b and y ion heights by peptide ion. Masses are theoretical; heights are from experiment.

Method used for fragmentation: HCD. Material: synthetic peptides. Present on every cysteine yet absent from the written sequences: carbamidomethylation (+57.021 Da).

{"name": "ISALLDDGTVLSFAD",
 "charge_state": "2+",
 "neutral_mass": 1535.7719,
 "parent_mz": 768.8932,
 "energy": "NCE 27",
 "mz": [134.045, 201.123, 205.082, 272.160, 352.150, 385.245, 439.182, 498.329, 552.266, 613.356, 651.335, 728.383, 785.404, 886.452, 985.520, 1098.604, 1185.636],
 "intensity": [202, 156, 999, 372, 389, 495, 247, 177, 228, 114, 90, 139, 81, 293, 624, 146, 75],
 "assignment": ["y1+", "b2+", "y2+", "b3+", "y3+", "b4+", "y4+", "b5+", "y5+", "b6+", "y6+", "b7+", "b8+", "b9+", "b10+", "b11+", "b12+"]}

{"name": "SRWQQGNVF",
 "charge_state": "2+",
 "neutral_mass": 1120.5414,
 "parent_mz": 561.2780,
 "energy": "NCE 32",
 "mz": [166.086, 244.140, 265.155, 279.643, 343.672, 372.183, 429.204, 430.220, 478.738, 558.278, 686.337, 743.358, 857.401, 956.470],
 "intensity": [364, 101, 123, 12, 25, 36, 84, 62, 212, 290, 253, 173, 999, 227],
 "assignment": ["y1+", "b2+", "y2+", "b4++", "b5++", "b6++", "b7++", "b3+", "b8++", "b4+", "b5+", "b6+", "b7+", "b8+"]}

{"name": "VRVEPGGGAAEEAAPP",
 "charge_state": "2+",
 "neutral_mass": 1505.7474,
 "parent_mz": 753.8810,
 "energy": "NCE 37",
 "mz": [116.071, 213.123, 284.160, 412.225, 484.288, 512.265, 752.405, 823.442, 894.479, 1023.522, 1152.564, 1223.601, 1294.639],
 "intensity": [115, 999, 21, 17, 85, 27, 25, 42, 43, 46, 69, 91, 184],
 "assignment": ["y1+", "y2+", "y3+", "b9++", "b4+", "b11++", "b8+", "b9+", "b10+", "b11+", "b12+", "b13+", "b14+"]}

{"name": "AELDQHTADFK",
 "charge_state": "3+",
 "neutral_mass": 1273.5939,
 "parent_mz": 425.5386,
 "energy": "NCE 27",
 "mz": [147.113, 201.087, 294.181, 314.171, 359.680, 409.208, 423.709, 429.198, 480.245, 481.222, 537.764, 581.293, 602.286, 718.352, 795.363, 846.410, 961.437],
 "intensity": [211, 464, 999, 15, 50, 40, 67, 9, 69, 262, 578, 205, 106, 157, 10, 38, 76],
 "assignment": ["y1+", "b2+", "y2+", "b3+", "y6++", "y3+", "y7++", "b4+", "y4+", "y8++", "y9++", "y5+", "y10++", "y6+", "b7+", "y7+", "y8+"]}

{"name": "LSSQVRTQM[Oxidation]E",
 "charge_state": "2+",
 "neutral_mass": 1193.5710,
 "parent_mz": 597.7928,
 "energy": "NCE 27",
 "mz": [148.060, 201.123, 288.155, 295.096, 416.214, 423.154, 450.749, 454.219, 497.735, 515.282, 524.202, 524.266, 541.251, 671.383, 680.303, 772.431, 779.372, 900.490, 907.430, 994.462, 1047.525, 1081.494],
 "intensity": [189, 972, 33, 999, 241, 94, 125, 108, 594, 247, 126, 460, 366, 296, 995, 139, 757, 480, 339, 938, 40, 564],
 "assignment": ["y1+", "b2+", "b3+", "y2+", "b4+", "y3+", "b8++", "y7++", "y8++", "b5+", "y4+", "b9++", "y9++", "b6+", "y5+", "b7+", "y6+", "b8+", "y7+", "y8+", "b9+", "y9+"]}

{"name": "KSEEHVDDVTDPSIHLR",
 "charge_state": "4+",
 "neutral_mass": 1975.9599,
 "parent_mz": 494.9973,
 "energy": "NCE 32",
 "mz": [173.092, 175.119, 213.135, 269.677, 288.203, 306.143, 313.193, 361.719, 425.262, 470.704, 474.219, 520.238, 538.346, 570.762, 611.278, 616.962, 625.378, 628.276, 634.318, 683.852, 710.347, 722.431, 837.458, 938.505, 1039.469],
 "intensity": [109, 167, 123, 52, 117, 70, 61, 999, 429, 280, 64, 123, 242, 61, 176, 61, 350, 263, 72, 45, 56, 307, 41, 37, 28],
 "assignment": ["b3++", "y1+", "y3++", "y4++", "y2+", "b5++", "y5++", "y6++", "y3+", "b8++", "b4+", "b9++", "y4+", "b10++", "b5+", "y16+++", "y5+", "b11++", "y11++", "y12++", "b6+", "y6+", "y7+", "y8+", "b9+"]}